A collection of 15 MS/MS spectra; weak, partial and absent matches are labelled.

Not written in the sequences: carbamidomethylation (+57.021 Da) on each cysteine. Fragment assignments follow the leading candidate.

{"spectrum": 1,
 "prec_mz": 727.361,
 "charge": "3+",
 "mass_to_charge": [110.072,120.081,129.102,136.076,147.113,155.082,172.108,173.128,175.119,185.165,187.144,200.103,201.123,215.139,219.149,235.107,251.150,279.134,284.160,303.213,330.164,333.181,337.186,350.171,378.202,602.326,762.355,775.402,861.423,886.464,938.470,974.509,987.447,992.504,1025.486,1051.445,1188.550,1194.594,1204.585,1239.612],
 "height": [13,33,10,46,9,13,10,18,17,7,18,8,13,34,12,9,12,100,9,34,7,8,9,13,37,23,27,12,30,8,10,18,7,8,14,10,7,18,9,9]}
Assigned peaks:
175.119: y1+
303.213: y2+
602.326: y5+
762.355: y6+
861.423: y7+
974.509: y8+
1194.594: y10+
200.103: b2+
1025.486: b10-H2O+
1188.550: b11-H2O+
172.108: a2+
330.164: int TVE
136.076: Y immonium
Proposed sequence: QATVESLEQGYIVCPSDKR
Certainty: 90%

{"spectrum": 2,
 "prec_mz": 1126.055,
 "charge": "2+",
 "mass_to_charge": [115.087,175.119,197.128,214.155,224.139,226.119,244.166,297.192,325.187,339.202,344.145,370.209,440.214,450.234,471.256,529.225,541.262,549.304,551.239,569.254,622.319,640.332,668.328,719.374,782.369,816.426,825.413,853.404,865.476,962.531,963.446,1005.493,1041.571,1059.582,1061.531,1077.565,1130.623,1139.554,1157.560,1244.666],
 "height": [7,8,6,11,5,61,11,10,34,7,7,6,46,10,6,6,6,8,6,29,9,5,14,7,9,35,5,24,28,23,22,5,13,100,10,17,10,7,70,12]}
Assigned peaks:
244.166: y2+
963.446: y9+
1157.560: y11+
1005.493: y19++
339.202: b3+
370.209: y4-H3PO4+
471.256: y5-H3PO4+
865.476: y9-H3PO4+
962.531: y10-H3PO4+
1059.582: y11-H3PO4+
1139.554: y11-H2O+
1130.623: y12-H3PO4+
1244.666: y13-H3PO4+
224.139: b2-H2O+
450.234: b4-NH3+
549.304: b5-NH3+
214.155: a2+
226.119: int PQ
325.187: int PQV
344.145: int VDE
440.214: int PQVD
569.254: int PQVDE
668.328: int PQVDEV
Proposed sequence: QLPQVDEVNAPPPPSITGS[Phospho]PK
Certainty: 95%

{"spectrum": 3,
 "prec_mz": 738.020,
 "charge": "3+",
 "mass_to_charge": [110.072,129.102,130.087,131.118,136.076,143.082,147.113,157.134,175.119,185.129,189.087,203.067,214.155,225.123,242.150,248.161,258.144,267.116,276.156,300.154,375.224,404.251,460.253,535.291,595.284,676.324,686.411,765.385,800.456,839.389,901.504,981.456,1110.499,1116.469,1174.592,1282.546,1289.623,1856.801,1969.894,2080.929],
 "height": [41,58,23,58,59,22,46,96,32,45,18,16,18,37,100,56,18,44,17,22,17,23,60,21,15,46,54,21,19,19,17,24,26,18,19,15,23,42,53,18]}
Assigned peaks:
147.113: y1+
248.161: y2+
404.251: y4+
535.291: y5+
765.385: y7+
981.456: y9+
1110.499: y10+
1856.801: y17+
1969.894: y18+
242.150: b2+
129.102: y1-H2O+
130.087: y1-NH3+
2080.929: y19-NH3+
225.123: b2-NH3+
214.155: a2+
258.144: int GVT
Proposed sequence: IQLSTGEEDKETDTEMGVTK with an M+1 precursor
Certainty: 90%

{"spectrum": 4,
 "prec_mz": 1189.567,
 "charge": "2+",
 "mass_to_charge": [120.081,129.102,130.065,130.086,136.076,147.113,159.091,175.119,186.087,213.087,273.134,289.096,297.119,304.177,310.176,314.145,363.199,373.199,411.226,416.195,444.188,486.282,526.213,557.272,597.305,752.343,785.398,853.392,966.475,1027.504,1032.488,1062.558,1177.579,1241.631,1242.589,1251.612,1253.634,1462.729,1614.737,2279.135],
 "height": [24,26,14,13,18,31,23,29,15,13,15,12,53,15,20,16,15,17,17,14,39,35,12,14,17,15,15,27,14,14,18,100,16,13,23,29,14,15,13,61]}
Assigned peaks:
147.113: y1+
752.343: y6+
853.392: y7+
966.475: y8+
1251.612: y11+
186.087: b2+
314.145: b3+
129.102: y1-H2O+
130.086: y1-NH3+
297.119: b3-NH3+
444.188: b4-NH3+
557.272: b5-NH3+
120.081: F immonium
136.076: Y immonium
Proposed sequence: QGQFLCQYVGEVITFEEAEK with an M+3 precursor
Certainty: 90%

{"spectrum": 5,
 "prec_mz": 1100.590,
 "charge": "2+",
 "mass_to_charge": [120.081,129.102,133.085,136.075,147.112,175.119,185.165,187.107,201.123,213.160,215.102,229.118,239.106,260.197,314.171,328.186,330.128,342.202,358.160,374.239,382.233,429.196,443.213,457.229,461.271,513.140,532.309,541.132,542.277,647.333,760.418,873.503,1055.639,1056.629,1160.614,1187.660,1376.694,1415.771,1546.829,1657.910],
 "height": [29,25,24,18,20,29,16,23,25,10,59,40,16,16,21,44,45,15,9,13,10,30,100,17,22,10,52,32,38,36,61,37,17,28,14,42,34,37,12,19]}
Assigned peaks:
147.112: y1+
260.197: y2+
374.239: y3+
461.271: y4+
532.309: y5+
647.333: y6+
760.418: y7+
873.503: y8+
1187.660: y11+
1415.771: y13+
1657.910: y15+
229.118: b2+
328.186: b3+
443.213: b4+
542.277: b5+
129.102: y1-H2O+
201.123: a2+
185.165: int VL-CO
187.107: int DV-CO
213.160: int VL
215.102: int DV
314.171: int VDV
330.128: int DVD
342.202: int VLE
358.160: int LED
429.196: int DVDV
457.229: int DVLE
Proposed sequence: LDVDVLEDINSLILDASNLK with an M+1 precursor
Certainty: 99%

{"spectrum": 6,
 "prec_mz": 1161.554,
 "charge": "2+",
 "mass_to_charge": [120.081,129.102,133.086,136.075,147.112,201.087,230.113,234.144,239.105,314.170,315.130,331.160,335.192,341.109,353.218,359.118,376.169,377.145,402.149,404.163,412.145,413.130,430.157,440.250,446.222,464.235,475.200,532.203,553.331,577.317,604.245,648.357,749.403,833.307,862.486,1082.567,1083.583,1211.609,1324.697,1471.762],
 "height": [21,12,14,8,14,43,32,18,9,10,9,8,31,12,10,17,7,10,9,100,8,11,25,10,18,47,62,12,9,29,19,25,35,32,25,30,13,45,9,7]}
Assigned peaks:
147.112: y1+
234.144: y2+
335.192: y3+
464.235: y4+
577.317: y5+
648.357: y6+
749.403: y7+
862.486: y8+
1082.567: y10+
1211.609: y11+
1324.697: y12+
1471.762: y13+
129.102: y1-H2O+
446.222: y4-H2O+
833.307: b7-NH3+
201.087: int AE
314.170: int LAE
315.130: int AEN
341.109: int END-H2O
359.118: int END
377.145: int NDF
430.157: int AEND
120.081: F immonium
136.075: Y immonium
Proposed sequence: CFLAENDFIEGYLTAIETSK with an M+1 precursor
Certainty: 99%

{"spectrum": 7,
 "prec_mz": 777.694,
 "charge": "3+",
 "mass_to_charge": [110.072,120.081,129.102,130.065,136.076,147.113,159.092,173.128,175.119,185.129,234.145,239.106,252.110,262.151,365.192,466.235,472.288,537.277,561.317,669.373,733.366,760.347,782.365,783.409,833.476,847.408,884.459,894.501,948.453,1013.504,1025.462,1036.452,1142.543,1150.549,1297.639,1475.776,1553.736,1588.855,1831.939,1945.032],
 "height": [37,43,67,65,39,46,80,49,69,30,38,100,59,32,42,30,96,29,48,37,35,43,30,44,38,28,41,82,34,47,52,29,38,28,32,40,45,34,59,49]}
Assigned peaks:
175.119: y1+
262.151: y2+
472.288: y4+
733.366: y7+
847.408: y8+
948.453: y9+
252.110: b2+
365.192: b3+
466.235: b4+
537.277: b5+
782.365: b7+
1025.462: b9+
783.409: y8-CH4SO+
884.459: y9-CH4SO+
1013.504: y10-CH4SO+
1142.543: y11-CH4SO+
110.072: H immonium
159.092: W immonium
Proposed sequence: NHLTAMNWGVEETNGGM[Oxidation]PLSR with an M+1 precursor
Certainty: 99%

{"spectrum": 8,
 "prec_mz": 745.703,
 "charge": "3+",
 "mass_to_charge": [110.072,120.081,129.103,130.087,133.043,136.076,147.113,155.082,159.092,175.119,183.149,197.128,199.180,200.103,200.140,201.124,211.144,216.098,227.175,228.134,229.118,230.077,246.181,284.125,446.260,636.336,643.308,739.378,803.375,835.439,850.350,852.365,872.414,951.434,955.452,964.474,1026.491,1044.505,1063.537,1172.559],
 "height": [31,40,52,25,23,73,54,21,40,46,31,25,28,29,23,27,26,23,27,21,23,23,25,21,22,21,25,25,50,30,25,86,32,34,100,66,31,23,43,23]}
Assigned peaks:
147.113: y1+
246.181: y2+
446.260: y4+
636.336: y5+
835.439: y7+
964.474: y8+
1063.537: y9+
197.128: b2+
643.308: b6+
872.414: b8+
1044.505: b10+
1172.559: b11+
129.103: y1-H2O+
130.087: y1-NH3+
955.452: b9-H2O+
1026.491: b10-H2O+
200.103: int AQ
200.140: int QV-CO
201.124: int VE-CO
228.134: int QV
229.118: int VE
284.125: int PAD
136.076: Y immonium
159.092: W immonium
Proposed sequence: VPYPADTQTAQVEAQW[Trp->Kynurenin]AEVK
Certainty: 90%

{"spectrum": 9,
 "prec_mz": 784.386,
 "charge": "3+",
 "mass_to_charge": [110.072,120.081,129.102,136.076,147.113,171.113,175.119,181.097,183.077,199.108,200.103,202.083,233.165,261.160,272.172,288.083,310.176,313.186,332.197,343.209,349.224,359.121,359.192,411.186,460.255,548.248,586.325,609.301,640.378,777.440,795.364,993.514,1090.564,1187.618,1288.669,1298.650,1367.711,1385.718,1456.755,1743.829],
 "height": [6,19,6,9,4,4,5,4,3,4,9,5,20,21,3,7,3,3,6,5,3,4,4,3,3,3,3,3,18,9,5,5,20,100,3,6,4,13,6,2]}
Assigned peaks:
175.119: y1+
272.172: y2+
343.209: y3+
640.378: y6+
777.440: y7+
993.514: y9+
1090.564: y10+
1187.618: y11+
1288.669: y12+
1385.718: y13+
1456.755: y14+
1743.829: y17+
261.160: b2+
332.197: b3+
460.255: b4+
1367.711: y13-H2O+
233.165: a2+
171.113: int VA
181.097: int PT-H2O
199.108: int PT
200.103: int AQ
288.083: int N[Deamidated]GD
313.186: int LAQ
359.121: int N[Deamidated]GDA
411.186: int PPSE
548.248: int PPSEH
110.072: H immonium
120.081: F immonium
Proposed sequence: FLAQFN[Deamidated]GDAPTPPSEHPTVAPR with an M+1 precursor
Certainty: 90%

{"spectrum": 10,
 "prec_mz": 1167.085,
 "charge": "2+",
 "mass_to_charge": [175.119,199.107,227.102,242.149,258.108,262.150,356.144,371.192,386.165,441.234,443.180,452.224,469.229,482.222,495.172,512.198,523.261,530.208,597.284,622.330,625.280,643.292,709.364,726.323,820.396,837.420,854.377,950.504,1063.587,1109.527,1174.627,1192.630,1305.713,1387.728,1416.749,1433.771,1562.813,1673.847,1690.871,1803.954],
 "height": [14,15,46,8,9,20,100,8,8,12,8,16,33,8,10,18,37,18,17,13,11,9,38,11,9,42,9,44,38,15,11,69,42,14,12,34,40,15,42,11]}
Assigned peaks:
175.119: y1+
262.150: y2+
452.224: y3+
523.261: y4+
622.330: y5+
709.364: y6+
837.420: y7+
950.504: y8+
1063.587: y9+
1192.630: y10+
1305.713: y11+
1433.771: y12+
1562.813: y13+
1690.871: y14+
1803.954: y15+
530.208: b5+
643.292: b6+
820.396: y7-NH3+
1174.627: y10-H2O+
1416.749: y12-NH3+
1673.847: y14-NH3+
512.198: b5-H2O+
625.280: b6-H2O+
199.107: int PE-CO
227.102: int PE
242.149: int IQ
258.108: int QE
356.144: int PEE
371.192: int EIQ
386.165: int QEQ
443.180: int SPEE
469.229: int PEEI
597.284: int PEEIQ
Proposed sequence: SSPEEIQEQIELLQSVAW[Trp->Kynurenin]SR
Certainty: 90%

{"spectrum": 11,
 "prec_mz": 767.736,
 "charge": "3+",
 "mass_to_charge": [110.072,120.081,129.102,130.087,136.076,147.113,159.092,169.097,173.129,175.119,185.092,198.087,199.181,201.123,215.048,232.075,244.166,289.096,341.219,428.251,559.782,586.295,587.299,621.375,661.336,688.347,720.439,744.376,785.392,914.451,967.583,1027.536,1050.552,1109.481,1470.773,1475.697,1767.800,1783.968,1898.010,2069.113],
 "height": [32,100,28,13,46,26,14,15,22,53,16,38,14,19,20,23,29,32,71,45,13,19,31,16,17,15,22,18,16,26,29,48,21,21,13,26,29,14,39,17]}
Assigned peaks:
147.113: y1+
244.166: y2+
341.219: y3+
428.251: y4+
1783.968: y16+
1898.010: y17+
232.075: b2+
289.096: b3+
129.102: y1-H2O+
130.087: y1-NH3+
120.081: F immonium
Proposed sequence: ACGLNFQDLIVRQGAIDSPPK with an M+2 precursor
Certainty: 90%

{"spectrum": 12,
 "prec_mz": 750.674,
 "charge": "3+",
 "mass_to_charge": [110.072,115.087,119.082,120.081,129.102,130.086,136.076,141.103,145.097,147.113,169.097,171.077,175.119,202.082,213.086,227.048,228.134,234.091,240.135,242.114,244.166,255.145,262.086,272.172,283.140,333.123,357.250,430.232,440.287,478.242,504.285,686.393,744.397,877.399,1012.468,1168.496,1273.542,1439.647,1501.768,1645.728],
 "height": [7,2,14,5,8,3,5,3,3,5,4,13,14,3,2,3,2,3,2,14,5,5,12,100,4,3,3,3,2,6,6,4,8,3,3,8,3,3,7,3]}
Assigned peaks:
175.119: y1+
272.172: y2+
877.399: y7+
1439.647: y12+
262.086: b2+
333.123: b3+
1273.542: b12+
255.145: y2-NH3+
234.091: a2+
141.103: int AP-CO
169.097: int AP
213.086: int DP
240.135: int APA
478.242: int PATHA
110.072: H immonium
120.081: F immonium
Proposed sequence: TCAPATHAPHNDVLDDFDPR with an M+1 precursor
Certainty: 90%

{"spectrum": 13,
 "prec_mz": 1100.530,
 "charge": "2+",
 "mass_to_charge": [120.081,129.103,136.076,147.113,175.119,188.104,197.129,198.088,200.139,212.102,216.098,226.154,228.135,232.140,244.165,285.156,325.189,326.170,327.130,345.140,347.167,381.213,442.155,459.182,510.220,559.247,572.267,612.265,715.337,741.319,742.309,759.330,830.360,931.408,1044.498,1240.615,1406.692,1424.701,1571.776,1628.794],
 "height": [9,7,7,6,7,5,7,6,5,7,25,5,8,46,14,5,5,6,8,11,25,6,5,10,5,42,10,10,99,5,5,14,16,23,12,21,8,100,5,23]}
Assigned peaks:
175.119: y1+
232.140: y2+
347.167: y3+
559.247: y5+
715.337: y7+
830.360: y8+
931.408: y9+
1044.498: y10+
1240.615: y12+
1424.701: y14+
1571.776: y15+
1628.794: y16+
216.098: b2+
345.140: b3+
459.182: b4+
572.267: b5+
1406.692: y14-H2O+
198.088: b2-H2O+
327.130: b3-H2O+
442.155: b4-NH3+
612.265: b6-NH3+
759.330: b7-NH3+
188.104: a2+
197.129: int PV
200.139: int NL-CO
228.135: int NL
285.156: int NLG
381.213: int PSPV
120.081: F immonium
Proposed sequence: NTENLGFPSPVITN[Deamidated]GVPDDGR
Certainty: 99%

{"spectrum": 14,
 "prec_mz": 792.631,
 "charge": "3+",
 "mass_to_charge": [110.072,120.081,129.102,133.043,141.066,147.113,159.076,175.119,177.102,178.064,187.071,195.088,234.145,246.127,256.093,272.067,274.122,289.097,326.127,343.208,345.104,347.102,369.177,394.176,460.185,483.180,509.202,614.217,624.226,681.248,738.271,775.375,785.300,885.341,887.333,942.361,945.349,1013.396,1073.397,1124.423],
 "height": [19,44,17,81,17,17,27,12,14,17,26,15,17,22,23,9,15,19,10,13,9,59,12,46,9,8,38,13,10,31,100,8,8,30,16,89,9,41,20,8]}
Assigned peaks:
147.113: y1+
234.145: y2+
394.176: y3+
509.202: y4+
624.226: y5+
681.248: y6+
738.271: y7+
885.341: y8+
942.361: y9+
1013.396: y10+
187.071: b2+
347.102: b3+
460.185: b4+
785.300: b7+
1073.397: b9+
129.102: y1-H2O+
1124.423: y11-NH3+
159.076: a2+
195.088: int GH
246.127: int CL-CO
274.122: int CL
289.097: int CQ
326.127: int MGH
345.104: int GGDD
483.180: int GHCQ
110.072: H immonium
120.081: F immonium
133.043: C(cam) immonium
Proposed sequence: GECLMGHCQCQAGFGGDDCSK with an M+2 precursor
Certainty: 99%

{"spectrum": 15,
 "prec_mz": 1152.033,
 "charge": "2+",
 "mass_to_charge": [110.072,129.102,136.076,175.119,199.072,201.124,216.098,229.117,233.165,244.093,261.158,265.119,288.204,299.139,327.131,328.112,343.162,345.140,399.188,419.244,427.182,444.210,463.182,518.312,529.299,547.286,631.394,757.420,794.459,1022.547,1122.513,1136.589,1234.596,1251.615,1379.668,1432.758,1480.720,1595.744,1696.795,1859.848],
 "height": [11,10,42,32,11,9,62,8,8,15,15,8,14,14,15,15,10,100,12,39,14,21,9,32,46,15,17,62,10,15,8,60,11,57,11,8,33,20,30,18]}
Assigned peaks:
261.158: y2+
547.286: y5+
757.420: y7+
327.131: b2+
129.102: y1-H2O+
299.139: a2+
136.076: Y immonium
Proposed sequence: YYNGQTAEEYVDIPLSQANK
Certainty: 60%

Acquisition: The study covers Spodoptera frugiperda and Trichoplusia ni. Enzyme: trypsin. These are deconvoluted peaks, so an ion of higher charge, the precursor included, can appear at its 1+ m/z.